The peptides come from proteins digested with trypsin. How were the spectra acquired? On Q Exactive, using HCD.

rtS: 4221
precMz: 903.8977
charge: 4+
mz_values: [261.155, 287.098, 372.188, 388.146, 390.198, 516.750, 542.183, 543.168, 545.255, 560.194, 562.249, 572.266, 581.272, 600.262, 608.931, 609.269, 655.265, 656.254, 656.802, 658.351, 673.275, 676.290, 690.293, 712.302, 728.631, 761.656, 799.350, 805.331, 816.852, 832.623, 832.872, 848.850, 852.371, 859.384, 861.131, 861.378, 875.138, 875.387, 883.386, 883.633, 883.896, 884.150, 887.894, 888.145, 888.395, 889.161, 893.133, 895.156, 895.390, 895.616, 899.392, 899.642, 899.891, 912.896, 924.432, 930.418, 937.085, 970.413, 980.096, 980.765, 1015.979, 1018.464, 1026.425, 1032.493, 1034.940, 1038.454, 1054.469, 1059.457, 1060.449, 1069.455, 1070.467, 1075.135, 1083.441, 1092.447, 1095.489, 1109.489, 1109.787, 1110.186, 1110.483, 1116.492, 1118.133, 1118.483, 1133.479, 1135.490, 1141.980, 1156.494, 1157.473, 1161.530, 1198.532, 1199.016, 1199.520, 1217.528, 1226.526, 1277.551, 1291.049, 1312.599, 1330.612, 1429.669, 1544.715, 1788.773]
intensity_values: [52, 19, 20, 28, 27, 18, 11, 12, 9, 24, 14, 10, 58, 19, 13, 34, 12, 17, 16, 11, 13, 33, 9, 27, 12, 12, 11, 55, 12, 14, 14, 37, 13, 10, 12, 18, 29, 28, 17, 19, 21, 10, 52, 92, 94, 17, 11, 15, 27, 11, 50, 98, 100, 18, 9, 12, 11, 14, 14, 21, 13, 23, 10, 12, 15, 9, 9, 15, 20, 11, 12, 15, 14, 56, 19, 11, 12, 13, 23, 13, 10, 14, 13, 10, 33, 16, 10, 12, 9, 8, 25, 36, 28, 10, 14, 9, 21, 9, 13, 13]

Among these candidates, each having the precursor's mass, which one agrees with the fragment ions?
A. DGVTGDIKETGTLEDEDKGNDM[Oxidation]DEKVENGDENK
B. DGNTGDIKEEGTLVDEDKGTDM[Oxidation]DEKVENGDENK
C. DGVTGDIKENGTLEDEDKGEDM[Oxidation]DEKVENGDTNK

Answer: B
For the b and y ions, the match counts are 16 for A, 43 for B and 14 for C.

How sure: 99%
Fragment ions: 261.155 y2, 287.098 b3, 372.188 y3-H2O, 388.146 b4, 390.198 y3, 516.750 y9^2+, 542.183 b6-H2O, 543.168 b6-NH3, 560.194 b6, 562.249 y5, 572.266 y10-H2O^2+, 581.272 y10^2+, 600.262 b12-H2O^2+, 608.931 y16^3+, 609.269 b12^2+, 655.265 b7-H2O, 656.254 b7-NH3, 656.802 b13-H2O^2+, 673.275 b7, 676.290 y6, 690.293 y18^3+, 712.302 y12^2+, 728.631 y19^3+, 761.656 y20^3+, 799.350 y21^3+, 805.331 y7, 816.852 y15-CH4SO^2+, 848.850 y15^2+, 875.138 y32^4+, 875.387 y32^4+ isotope, 887.894 parent-CH4SO^4+, 888.145 parent-CH4SO^4+ isotope, 888.395 parent-CH4SO^4+ 2nd isotope, 899.392 parent-H2O^4+, 899.642 parent-NH3^4+, 899.891 parent-NH3^4+ isotope, 912.896 y16^2+, 930.418 b9, 970.413 y17^2+, 980.765 y26^3+, 1018.464 y27^3+, 1026.425 y18-NH3^2+, 1032.493 y9, 1034.940 y18^2+, 1059.457 b10, 1060.449 y19-CH4SO^2+, 1075.135 b30^3+, 1083.441 y19-H2O^2+, 1092.447 y19^2+, 1095.489 b21^2+, 1109.489 y30^3+, 1118.133 b31^3+, 1141.980 y20^2+, 1161.530 y10, 1198.532 y21^2+, 1199.520 b12-H2O, 1217.528 b12, 1226.526 b23^2+, 1277.551 y23^2+, 1291.049 b24^2+, 1312.599 b13-H2O, 1330.612 b13, 1429.669 b14, 1544.715 b15, 1788.773 b17